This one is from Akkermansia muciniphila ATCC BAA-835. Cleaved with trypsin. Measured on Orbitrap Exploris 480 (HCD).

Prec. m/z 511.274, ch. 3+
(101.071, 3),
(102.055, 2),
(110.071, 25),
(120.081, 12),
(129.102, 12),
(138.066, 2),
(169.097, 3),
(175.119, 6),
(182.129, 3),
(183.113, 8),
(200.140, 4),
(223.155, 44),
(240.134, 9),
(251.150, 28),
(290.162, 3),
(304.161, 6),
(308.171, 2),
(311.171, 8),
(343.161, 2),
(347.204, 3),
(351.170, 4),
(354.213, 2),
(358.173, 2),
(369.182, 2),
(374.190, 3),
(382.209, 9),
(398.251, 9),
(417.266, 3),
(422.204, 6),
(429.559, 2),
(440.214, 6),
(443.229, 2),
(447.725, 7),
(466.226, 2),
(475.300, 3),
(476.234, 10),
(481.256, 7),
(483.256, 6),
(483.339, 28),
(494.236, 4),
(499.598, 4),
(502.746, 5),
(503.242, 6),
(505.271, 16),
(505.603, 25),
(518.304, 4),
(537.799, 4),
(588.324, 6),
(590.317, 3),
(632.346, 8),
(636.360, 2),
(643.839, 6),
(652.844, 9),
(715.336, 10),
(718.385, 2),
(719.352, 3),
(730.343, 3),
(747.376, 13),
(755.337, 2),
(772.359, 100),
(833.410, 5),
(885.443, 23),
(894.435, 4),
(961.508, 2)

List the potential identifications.
QVETLKDQDKTAR - 99%

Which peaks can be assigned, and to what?
175.119: y1; 347.204: y3; 475.300: y4; 718.385: y6; 833.410: y7; 961.508: y8; 481.256: y8²⁺; 537.799: y9²⁺; 588.324: y10²⁺; 652.844: y11²⁺; 643.839: b11²⁺; 440.214: b4-H2O; 101.071: a1; 200.140: a2; 505.271: p-H2O³⁺; 505.603: p-NH3³⁺; 102.055: Imm-E
Likely interfering peptide: HIGPQGEER (2+), giving 251.150: b2; 304.161: y2; 308.171: b3; 715.336: y6; 719.352: b7; 772.359: y7; 885.443: y8